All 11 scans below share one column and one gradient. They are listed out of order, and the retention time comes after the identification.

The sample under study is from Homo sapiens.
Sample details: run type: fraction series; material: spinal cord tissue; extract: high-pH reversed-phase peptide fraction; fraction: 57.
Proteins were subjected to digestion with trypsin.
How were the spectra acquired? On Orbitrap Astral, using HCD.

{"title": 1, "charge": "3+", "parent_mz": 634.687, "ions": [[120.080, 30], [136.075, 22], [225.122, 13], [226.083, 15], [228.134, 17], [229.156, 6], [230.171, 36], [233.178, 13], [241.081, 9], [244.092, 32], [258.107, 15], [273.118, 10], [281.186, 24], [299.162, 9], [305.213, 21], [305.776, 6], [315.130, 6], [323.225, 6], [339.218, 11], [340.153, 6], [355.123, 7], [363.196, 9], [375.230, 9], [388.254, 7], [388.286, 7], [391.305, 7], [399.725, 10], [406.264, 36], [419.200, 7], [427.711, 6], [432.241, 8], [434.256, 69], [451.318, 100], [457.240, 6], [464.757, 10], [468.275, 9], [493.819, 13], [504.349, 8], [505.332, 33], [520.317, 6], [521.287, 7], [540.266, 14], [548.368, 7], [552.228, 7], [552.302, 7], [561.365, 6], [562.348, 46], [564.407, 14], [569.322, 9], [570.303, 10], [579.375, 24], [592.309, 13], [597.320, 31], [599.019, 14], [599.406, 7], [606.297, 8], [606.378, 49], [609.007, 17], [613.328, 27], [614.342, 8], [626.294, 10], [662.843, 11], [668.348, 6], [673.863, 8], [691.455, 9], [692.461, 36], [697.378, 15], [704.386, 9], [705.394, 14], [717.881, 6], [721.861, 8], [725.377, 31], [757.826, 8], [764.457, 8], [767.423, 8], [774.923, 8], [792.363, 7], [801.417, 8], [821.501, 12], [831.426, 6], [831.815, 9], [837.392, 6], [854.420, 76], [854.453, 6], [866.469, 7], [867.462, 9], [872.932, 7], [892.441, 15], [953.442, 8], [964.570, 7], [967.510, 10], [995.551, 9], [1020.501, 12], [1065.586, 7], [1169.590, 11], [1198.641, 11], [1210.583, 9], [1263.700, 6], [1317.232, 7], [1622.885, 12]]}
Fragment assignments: y1 +K(tmtpro) (451.318), y2 +Q (579.375), y3 +L (692.461), y4 +E (821.501), y5 2+ +N (468.275), b1 +(tmtpro)-E (434.256), b2 +Y (597.320), b3 +Q (725.377), b4 +E (854.420), b5 +L (967.510), b7 +NE (1210.583), y2-H2O (561.365), y2-NH3 (562.348), b4-NH3 (837.392), a1 (406.264), a2 (569.322), a3 (697.378), imm Y (136.075), tag ion (305.213)
Proposed peptide: (tmtpro)-EYQELNELQK(tmtpro)
Estimated confidence: very strong, 99%
Elution time: 6.3 minutes

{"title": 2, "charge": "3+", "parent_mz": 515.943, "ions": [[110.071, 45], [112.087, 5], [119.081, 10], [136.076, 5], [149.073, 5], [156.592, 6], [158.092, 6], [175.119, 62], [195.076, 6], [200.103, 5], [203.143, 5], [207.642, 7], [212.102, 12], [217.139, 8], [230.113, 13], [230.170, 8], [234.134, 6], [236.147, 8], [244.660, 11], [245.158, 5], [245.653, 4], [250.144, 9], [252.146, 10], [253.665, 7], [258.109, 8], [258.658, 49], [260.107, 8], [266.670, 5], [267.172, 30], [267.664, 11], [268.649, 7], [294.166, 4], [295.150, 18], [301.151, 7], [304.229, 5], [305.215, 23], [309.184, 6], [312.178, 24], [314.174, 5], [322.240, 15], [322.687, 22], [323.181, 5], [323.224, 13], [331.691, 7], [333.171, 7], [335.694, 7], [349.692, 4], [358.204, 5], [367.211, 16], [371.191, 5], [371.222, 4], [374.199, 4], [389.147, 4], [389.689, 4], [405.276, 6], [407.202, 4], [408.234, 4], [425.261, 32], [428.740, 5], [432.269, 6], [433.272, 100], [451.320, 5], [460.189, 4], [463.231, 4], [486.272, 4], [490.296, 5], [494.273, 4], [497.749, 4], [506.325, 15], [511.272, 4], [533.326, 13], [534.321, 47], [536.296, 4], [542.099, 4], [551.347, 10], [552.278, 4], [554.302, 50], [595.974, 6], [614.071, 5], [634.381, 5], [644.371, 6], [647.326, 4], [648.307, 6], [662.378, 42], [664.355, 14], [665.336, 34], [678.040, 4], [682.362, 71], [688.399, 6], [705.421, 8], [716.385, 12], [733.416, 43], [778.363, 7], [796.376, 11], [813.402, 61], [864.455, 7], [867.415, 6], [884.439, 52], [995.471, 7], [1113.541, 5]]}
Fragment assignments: y1 +R (175.119), y2 +H (312.178), y2 2+ (156.592), y3 +L (425.261), y4 +E (554.302), y5 +Q (682.362), y6 +M (813.402), y6 2+ (407.202), y7 +A (884.439), y9 +TQ (1113.541), b1 +(tmtpro)-Q (433.272), b2 +T (534.321), b3 +Q (662.378), b4 +A (733.416), b5 +M (864.455), y1-NH3 (158.092), y2-H2O (294.166), y2-NH3 (295.150), y3-NH3 (408.234), y4-H2O (536.296), y4-H2O 2+ (268.649), y5-H2O (664.355), y5-NH3 (665.336), y5-NH3 2+ (333.171), y6-NH3 (796.376), y7-NH3 (867.415), y8-NH3 (995.471), y8-H2O 2+ (497.749), b3-H2O (644.371), b4-NH3 (716.385), a1 (405.276), a2 (506.325), a3 (634.381), a4 (705.421), internal QA (200.103), internal TQ-H2O (212.102), internal TQ (230.113), internal QE (258.109), internal MQ (260.107), internal TQA (301.151), internal QEL (371.191), internal MQE (389.147), imm H (110.071), imm R-NH3 (112.087), tag ion (305.215)
Proposed peptide: (tmtpro)-QTQAMQELHR
Estimated confidence: very strong, 99%
Elution time: 1.7 minutes

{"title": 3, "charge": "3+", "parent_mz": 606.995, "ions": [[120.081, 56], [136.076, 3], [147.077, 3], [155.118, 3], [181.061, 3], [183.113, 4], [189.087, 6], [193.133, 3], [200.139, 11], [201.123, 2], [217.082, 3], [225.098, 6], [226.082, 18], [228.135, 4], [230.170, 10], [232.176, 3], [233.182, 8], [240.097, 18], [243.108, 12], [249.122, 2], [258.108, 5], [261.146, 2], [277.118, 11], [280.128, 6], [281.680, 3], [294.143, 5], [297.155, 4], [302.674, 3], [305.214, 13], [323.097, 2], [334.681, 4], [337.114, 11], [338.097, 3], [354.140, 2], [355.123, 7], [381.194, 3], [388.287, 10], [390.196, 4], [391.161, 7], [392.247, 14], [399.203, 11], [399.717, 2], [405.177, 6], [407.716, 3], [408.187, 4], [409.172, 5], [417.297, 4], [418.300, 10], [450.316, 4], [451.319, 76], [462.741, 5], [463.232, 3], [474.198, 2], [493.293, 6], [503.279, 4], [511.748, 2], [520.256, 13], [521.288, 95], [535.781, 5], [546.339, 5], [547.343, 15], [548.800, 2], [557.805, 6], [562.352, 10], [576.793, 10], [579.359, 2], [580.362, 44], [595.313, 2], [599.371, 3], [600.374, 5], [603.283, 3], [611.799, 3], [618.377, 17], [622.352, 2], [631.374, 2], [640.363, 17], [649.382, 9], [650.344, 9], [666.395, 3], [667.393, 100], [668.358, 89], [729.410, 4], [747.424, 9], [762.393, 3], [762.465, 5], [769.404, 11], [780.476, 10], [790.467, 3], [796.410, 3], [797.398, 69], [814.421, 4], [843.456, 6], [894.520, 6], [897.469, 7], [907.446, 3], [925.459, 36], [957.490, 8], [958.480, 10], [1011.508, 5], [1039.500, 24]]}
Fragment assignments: y1 +K(tmtpro) (451.319), y2 +E (580.362), y3 +S (667.393), y4 +L (780.476), y5 +N (894.520), b1 +(tmtpro)-S (392.247), b2 +E (521.288), b3 +F (668.358), b4 +E (797.398), b5 +Q (925.459), b6 +N (1039.500), y2-H2O (562.352), y2-H2O 2+ (281.680), y3-H2O (649.382), y4-H2O (762.465), b2-H2O (503.279), b3-H2O (650.344), b5-H2O (907.446), a2 (493.293), a3 (640.363), a4 (769.404), a6 (1011.508), internal LS-H2O (183.113), internal SE-CO (189.087), internal NL-CO (200.139), internal LS (201.123), internal SE (217.082), internal NL (228.135), internal EQ-H2O (240.097), internal QN (243.108), internal EF-CO (249.122), internal EQ (258.108), internal EF (277.118), internal FEQ (405.177), imm F (120.081), tag ion (305.214)
Proposed peptide: (tmtpro)-SEFEQNLSEK(tmtpro)
Estimated confidence: very strong, 99%
Elution time: 4.9 minutes

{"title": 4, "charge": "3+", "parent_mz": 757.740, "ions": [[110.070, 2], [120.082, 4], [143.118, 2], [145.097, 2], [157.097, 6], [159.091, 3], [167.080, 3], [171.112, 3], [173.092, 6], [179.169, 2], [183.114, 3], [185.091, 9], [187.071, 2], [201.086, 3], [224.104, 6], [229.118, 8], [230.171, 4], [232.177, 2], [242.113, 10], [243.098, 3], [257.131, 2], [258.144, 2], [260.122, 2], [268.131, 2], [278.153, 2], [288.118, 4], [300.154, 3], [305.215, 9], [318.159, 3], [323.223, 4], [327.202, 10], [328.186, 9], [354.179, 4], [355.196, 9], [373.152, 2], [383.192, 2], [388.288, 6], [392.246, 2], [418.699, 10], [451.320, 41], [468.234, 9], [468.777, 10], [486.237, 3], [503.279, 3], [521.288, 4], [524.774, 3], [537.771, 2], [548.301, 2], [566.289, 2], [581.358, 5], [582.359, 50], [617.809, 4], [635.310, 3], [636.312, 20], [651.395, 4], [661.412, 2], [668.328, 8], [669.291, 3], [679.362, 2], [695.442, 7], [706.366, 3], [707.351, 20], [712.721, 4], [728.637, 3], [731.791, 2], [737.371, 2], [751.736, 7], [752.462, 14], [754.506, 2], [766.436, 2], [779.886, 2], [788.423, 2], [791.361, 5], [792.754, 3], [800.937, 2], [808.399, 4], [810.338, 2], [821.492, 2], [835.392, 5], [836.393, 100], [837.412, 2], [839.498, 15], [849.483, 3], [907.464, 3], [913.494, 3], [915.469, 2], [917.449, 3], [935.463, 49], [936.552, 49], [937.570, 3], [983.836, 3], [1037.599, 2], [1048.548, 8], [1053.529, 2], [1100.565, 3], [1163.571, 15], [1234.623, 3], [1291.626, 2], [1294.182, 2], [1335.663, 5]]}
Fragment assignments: y1 +K(tmtpro) (451.320), y2 +M (582.359), y3 +I (695.442), y4 +G (752.462), y5 +S (839.498), y6 +P (936.552), y6 2+ (468.777), y7 +T (1037.599), b1 +(tmtpro)-S (392.246), b2 +E (521.288), b3 +D (636.312), b4 +A (707.351), b5 +E (836.393), b6 +V (935.463), b7 +L (1048.548), b8 +D (1163.571), b9 +A (1234.623), b10 +T (1335.663), y5-H2O (821.492), b2-H2O (503.279), b6-H2O (917.449), a4 (679.362), a5 (808.399), a6 (907.464), parent-H2O 3+ (751.736), internal GI-CO (143.118), internal AT-CO (145.097), internal PS-CO (157.097), internal PS-H2O (167.080), internal GI (171.112), internal AT (173.092), internal PS (185.091), internal DA (187.071), internal AE (201.086), internal PSG-H2O (224.104), internal EV (229.118), internal PSG (242.113), internal SGI (258.144), internal DAT (288.118), internal AEV (300.154), internal VLD (328.186), internal PSGI (355.196), internal PSGIM (486.237), tag ion (305.215)
Proposed peptide: (tmtpro)-SEDAEVLDATPSGIMK(tmtpro)
Estimated confidence: very strong, 99%
Elution time: 9.1 minutes

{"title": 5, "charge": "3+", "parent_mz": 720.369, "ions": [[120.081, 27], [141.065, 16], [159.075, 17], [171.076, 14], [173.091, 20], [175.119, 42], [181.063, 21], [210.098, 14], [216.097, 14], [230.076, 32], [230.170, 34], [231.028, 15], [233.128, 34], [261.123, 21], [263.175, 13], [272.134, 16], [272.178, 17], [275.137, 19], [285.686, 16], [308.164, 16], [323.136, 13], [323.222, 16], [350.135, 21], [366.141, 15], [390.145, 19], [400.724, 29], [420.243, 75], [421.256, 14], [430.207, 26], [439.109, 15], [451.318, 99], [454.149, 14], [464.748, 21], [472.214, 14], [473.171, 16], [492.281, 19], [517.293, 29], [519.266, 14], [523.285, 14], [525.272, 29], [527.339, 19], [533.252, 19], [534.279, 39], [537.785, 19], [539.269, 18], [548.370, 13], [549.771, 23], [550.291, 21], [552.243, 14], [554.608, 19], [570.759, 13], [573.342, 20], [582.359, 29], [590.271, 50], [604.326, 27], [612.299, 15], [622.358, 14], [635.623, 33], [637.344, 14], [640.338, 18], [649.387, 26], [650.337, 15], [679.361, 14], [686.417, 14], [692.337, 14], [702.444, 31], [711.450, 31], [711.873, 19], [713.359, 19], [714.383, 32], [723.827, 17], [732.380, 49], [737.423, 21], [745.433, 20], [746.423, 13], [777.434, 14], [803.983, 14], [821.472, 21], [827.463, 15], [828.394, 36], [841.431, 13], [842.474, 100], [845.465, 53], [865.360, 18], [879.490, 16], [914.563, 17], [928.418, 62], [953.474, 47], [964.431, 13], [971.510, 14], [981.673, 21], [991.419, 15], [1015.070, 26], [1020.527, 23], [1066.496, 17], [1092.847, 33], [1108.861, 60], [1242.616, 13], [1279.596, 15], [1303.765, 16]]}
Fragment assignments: y1 +K(tmtpro) (451.318), y2 +M (582.359), y3 +Y (745.433), y4 +P (842.474), y5 +E (971.510), b1 +(tmtpro)-D (420.243), b2 +P (517.293), b3 +S (604.326), b4 +Q (732.380), b5 +I (845.465), y6-H2O 2+ (534.279), b4-H2O (714.383), b5-H2O (827.463)
Proposed peptide: (tmtpro)-DPSQIDNNEPYMK(tmtpro)
Estimated confidence: very strong, 99%
Elution time: 5.5 minutes

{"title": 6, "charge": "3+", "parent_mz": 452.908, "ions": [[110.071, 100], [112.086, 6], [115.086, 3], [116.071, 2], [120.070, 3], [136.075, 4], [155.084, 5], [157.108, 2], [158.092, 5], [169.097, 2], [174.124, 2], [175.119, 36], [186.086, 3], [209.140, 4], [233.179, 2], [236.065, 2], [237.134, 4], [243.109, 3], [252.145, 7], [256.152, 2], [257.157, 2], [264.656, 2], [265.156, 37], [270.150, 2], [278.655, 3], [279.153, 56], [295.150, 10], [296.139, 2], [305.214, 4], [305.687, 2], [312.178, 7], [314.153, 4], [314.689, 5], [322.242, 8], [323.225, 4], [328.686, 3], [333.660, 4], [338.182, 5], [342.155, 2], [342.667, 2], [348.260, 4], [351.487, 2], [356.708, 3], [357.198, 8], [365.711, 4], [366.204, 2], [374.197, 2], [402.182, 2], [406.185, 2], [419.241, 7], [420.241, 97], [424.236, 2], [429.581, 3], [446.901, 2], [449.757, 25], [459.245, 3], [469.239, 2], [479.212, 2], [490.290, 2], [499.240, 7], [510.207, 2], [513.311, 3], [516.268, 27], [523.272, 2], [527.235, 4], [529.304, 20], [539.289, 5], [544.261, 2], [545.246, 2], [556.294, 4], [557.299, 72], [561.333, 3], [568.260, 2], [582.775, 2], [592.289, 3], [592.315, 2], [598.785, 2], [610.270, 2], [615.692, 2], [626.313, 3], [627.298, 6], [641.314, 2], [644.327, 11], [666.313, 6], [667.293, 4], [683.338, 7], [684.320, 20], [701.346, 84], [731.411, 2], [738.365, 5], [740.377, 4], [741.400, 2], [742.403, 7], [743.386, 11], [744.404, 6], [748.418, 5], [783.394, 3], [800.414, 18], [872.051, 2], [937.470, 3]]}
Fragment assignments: y1 +R (175.119), y2 +H (312.178), y3 +F (459.245), y4 +G (516.268), y5 +Q (644.327), y6 +G (701.346), y7 +V (800.414), y8 +H (937.470), y8 2+ (469.239), b1 +(tmtpro)-D (420.241), b2 +H (557.299), b2 2+ (279.153), b3 2+ +V (328.686), b4 2+ +G (357.198), b7 2+ +QGF (523.272), y1-H2O (157.108), y1-NH3 (158.092), y2-NH3 (295.150), y4-NH3 (499.240), y5-NH3 (627.298), y5-NH3 2+ (314.153), y6-NH3 (684.320), y6-NH3 2+ (342.667), y7-NH3 (783.394), b2-H2O (539.289), b2-H2O 2+ (270.150), a2 (529.304), parent-H2O 3+ (446.901), internal GQ (186.086), internal HV-CO (209.140), internal HV (237.134), internal GQG (243.109), internal GFH (342.155), imm H (110.071), imm R-NH3 (112.086), tag ion (305.214)
Proposed peptide: (tmtpro)-DHVGQGFHR
Estimated confidence: very strong, 99%
Elution time: 1.4 minutes

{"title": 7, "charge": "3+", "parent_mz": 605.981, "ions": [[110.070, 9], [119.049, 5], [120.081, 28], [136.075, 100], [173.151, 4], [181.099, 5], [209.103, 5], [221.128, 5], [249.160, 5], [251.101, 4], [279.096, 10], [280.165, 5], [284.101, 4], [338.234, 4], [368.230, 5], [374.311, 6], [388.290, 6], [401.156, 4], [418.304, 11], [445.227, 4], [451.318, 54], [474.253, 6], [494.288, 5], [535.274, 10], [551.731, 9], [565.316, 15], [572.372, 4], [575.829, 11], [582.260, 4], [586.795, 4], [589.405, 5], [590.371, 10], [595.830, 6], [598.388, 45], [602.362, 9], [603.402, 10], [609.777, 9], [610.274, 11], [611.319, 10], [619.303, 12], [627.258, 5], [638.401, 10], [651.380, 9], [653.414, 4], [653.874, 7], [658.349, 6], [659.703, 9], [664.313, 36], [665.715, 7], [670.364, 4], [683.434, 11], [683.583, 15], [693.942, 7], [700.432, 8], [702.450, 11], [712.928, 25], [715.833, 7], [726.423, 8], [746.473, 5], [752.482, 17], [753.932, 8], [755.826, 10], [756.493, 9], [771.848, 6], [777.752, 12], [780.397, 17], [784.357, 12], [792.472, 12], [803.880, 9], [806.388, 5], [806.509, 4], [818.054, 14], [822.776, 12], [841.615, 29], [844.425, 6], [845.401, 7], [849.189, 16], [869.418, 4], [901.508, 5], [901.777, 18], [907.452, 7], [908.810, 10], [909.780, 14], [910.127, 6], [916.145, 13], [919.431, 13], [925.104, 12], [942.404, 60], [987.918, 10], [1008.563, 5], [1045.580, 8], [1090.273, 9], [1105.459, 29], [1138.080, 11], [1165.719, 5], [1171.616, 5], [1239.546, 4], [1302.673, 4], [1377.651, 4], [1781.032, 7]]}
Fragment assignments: y1 +K(tmtpro) (451.318), y2 +F (598.388), b2 +(tmtpro)-DD (535.274), b3 +E (664.313), b5 +YD (942.404), b6 +Y (1105.459), imm F (120.081), imm Y (136.075)
Proposed peptide: (tmtpro)-DDEYDYLFK(tmtpro)
Estimated confidence: very strong, 99%
Elution time: 9.9 minutes

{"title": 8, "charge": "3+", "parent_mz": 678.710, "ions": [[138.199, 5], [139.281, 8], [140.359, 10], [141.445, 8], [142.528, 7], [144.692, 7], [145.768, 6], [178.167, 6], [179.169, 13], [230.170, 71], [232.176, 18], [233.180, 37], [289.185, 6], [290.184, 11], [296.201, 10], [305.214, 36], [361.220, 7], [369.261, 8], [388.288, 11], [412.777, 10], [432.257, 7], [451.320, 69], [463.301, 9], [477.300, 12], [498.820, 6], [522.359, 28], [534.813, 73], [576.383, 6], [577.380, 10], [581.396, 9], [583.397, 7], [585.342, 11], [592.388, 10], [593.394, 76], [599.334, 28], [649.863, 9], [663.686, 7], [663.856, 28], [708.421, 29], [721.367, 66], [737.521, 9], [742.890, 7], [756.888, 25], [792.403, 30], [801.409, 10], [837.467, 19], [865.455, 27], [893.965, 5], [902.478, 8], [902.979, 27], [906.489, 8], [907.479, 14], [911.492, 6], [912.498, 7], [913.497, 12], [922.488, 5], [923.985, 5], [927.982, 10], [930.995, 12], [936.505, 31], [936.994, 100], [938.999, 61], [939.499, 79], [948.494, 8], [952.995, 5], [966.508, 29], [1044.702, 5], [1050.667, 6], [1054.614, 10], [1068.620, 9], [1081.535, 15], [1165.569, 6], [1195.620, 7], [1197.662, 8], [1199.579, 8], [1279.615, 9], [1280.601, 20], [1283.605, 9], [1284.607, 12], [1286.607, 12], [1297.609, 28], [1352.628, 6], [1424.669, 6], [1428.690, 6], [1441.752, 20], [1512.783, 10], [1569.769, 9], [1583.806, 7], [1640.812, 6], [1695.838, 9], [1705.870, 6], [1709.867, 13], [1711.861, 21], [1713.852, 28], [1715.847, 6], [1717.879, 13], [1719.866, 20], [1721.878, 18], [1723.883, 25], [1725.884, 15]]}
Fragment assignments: y1 +K(tmtpro) (451.320), y2 +A (522.359), y3 +A (593.394), y4 +D (708.421), y5 +E (837.467), y6 +E (966.508), y7 +D (1081.535), y9 +SE (1297.609), b1 +(tmtpro)-K(tmtpro) (737.521), b1 2+ (369.261), b2 2+ +S (412.777), b3 2+ +E (477.300), b4 +D (1068.620), b4 2+ (534.813), b5 +E (1197.662), b5 2+ (599.334), b6 2+ +E (663.856), b7 2+ +D (721.367), b8 2+ +A (756.888), b9 +A (1583.806), b9 2+ (792.403), y6-H2O (948.494), tag ion (305.214)
Proposed peptide: (tmtpro)-K(tmtpro)SEDEEDAAK(tmtpro)
Estimated confidence: very strong, 99%
Elution time: 1.7 minutes

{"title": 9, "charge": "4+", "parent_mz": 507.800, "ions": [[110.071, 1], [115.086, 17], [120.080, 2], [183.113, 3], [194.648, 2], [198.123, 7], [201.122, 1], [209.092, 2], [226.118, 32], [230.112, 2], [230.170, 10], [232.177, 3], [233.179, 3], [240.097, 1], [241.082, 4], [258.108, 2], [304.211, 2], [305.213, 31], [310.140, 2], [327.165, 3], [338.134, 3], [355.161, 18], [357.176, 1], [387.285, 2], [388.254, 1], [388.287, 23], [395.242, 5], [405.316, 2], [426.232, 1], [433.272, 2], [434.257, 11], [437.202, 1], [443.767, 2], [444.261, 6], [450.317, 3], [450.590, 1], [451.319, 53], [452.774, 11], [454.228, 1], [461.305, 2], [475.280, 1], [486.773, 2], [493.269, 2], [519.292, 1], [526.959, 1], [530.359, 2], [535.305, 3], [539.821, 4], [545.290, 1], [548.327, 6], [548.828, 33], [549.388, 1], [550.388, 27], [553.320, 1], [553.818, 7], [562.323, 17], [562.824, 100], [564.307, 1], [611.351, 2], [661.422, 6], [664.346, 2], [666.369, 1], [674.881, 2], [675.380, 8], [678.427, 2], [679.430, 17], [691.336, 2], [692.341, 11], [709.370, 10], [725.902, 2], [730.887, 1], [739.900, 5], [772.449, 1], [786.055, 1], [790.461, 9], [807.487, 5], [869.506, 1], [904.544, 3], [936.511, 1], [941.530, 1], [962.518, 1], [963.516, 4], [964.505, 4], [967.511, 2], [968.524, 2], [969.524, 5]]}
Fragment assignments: y1 +K(tmtpro) (451.319), y2 +V (550.388), y3 +E (679.430), y4 +Q (807.487), y5 +P (904.544), y5 2+ (452.774), b1 +(tmtpro)-E (434.257), b3 +EE (692.341), b4 2+ +K(tmtpro) (562.824), b5 2+ +P (611.351), b6 2+ +Q (675.380), b7 2+ +E (739.900), y3-H2O (661.422), y4-NH3 (790.461), y4-H2O 2+ (395.242), y5-H2O 2+ (443.767), y5-NH3 2+ (444.261), b2-H2O (545.290), b4-H2O 2+ (553.818), b6-H2O 2+ (666.369), a2 (535.305), a3 (664.346), internal PQ-CO (198.123), internal PQ (226.118), internal QE-CO (230.112), internal QE-H2O (240.097), internal QE (258.108), internal PQE (355.161), internal QEV (357.176), internal PQEV (454.228), internal K(tmtpro)P (530.359), tag ion (305.213)
Proposed peptide: (tmtpro)-EEEK(tmtpro)PQEVK(tmtpro)
Estimated confidence: very strong, 99%
Elution time: 2.1 minutes

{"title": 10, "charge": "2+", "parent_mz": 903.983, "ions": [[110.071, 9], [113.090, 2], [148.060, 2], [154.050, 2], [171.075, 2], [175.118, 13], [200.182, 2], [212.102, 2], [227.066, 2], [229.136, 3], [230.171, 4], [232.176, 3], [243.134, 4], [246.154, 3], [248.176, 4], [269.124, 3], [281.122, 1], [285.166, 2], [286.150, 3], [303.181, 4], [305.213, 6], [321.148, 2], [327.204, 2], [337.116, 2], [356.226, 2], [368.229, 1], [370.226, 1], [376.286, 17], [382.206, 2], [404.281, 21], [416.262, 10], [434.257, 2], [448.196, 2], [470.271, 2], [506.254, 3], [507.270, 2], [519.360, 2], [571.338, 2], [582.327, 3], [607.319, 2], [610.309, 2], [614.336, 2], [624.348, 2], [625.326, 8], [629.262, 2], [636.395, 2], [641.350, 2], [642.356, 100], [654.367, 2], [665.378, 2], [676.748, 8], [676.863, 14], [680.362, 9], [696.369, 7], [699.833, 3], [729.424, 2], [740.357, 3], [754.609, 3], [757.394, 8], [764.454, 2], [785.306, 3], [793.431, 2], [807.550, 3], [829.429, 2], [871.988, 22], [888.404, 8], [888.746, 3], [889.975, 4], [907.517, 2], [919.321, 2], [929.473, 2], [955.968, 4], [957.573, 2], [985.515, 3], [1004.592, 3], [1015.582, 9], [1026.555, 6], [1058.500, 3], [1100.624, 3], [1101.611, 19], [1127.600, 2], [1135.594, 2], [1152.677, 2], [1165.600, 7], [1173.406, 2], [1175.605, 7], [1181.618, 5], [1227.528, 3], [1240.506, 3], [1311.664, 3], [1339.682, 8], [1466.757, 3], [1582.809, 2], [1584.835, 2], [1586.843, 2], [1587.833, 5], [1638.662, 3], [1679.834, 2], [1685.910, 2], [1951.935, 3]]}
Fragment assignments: y1 +R (175.118), y2 +Q (303.181), y3 +I (416.262), y5 +PE (642.356), y6 +D (757.394), y9 +GVI (1026.555), y10 +T (1127.600), b1 +(tmtpro)-V (404.281), b3 +M(ox)E (680.362), b8 (1165.600), y2-H2O (285.166), y2-NH3 (286.150), y5-H2O (624.348), y5-NH3 (625.326), y6-NH3 (740.357), y12-CH4SO (1339.682), b8-CH4SO (1101.611), a1 (376.286), internal EI (243.134), tag ion (305.213)
Proposed peptide: (tmtpro)-VM(ox)ETGVIDPEIQR
Estimated confidence: very strong, 99%
Elution time: 5.8 minutes

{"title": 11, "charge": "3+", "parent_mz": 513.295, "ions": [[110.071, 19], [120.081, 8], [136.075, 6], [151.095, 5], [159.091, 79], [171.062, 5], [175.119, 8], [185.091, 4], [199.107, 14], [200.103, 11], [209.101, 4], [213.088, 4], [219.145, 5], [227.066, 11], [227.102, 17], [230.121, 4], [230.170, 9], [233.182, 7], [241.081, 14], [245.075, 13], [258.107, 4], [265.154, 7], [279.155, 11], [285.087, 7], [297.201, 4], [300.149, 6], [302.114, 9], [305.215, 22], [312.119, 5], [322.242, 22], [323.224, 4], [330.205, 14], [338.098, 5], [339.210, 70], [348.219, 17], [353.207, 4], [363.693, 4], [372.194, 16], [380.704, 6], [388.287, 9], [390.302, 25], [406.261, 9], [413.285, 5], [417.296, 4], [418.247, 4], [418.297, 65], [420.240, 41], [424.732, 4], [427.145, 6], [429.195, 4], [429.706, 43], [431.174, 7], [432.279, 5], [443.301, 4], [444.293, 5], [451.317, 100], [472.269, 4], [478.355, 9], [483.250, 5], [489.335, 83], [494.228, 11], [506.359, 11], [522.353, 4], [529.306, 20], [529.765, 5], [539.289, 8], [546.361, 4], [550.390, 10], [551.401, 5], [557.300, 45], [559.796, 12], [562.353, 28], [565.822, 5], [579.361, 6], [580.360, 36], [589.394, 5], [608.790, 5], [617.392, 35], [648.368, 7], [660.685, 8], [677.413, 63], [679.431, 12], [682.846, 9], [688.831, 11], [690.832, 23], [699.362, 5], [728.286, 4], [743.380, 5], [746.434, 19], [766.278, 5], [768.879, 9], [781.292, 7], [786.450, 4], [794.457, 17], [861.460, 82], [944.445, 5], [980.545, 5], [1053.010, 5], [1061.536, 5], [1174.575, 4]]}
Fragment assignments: y1 +K(tmtpro) (451.317), y2 +E (580.360), y3 +P (677.413), y3 2+ (339.210), b1 +(tmtpro)-I (418.297), b2 +A (489.335), b3 +Q (617.392), b4 +E (746.434), b5 +D (861.460), y2-H2O (562.353), y3-H2O 2+ (330.205), a1 (390.302), a3 (589.394), internal DP-CO (185.091), internal PE-CO (199.107), internal AQ (200.103), internal DP (213.088), internal ED-H2O (227.066), internal PE (227.102), internal ED (245.075), internal QE (258.107), tag ion (305.215)
Proposed peptide: (tmtpro)-IAQEDPEK(tmtpro)
Estimated confidence: very strong, 99%
Elution time: 2.9 minutes